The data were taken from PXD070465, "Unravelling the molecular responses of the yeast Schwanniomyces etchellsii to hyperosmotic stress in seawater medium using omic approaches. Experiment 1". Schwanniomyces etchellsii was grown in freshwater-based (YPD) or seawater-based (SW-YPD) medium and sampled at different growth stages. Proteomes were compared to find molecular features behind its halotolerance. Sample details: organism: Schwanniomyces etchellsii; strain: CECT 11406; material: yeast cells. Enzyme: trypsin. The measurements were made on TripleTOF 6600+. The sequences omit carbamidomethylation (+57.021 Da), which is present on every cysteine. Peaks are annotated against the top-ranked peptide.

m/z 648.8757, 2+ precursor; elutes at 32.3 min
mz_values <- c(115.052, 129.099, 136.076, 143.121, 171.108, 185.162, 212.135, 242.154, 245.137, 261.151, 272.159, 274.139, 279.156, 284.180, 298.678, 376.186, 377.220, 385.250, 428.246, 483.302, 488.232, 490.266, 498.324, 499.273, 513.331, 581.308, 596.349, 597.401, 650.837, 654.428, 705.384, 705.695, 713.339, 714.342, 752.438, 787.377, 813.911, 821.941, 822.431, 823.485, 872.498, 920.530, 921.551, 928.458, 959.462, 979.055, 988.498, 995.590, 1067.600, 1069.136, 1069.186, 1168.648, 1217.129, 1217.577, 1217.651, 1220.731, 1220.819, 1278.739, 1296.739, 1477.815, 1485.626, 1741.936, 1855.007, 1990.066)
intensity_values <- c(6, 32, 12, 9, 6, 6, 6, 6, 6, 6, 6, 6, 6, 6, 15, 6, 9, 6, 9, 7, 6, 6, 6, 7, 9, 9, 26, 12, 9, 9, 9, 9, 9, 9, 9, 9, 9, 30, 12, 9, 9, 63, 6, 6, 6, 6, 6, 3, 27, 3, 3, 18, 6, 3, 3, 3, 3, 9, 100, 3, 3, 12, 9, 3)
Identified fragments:
mz,ion
377.220,b3
752.438,y6
823.485,y7
920.530,y8
1067.600,y9
1168.648,y10
1296.739,p
Match: KTFPALFGLFR, probability 99%
PTMs: none
Formula: C65H97N15O13
Calculated mass: 1295.7390 Da
Mass error: -1.7 ppm
Backbone bonds with an ion: 5 of 10
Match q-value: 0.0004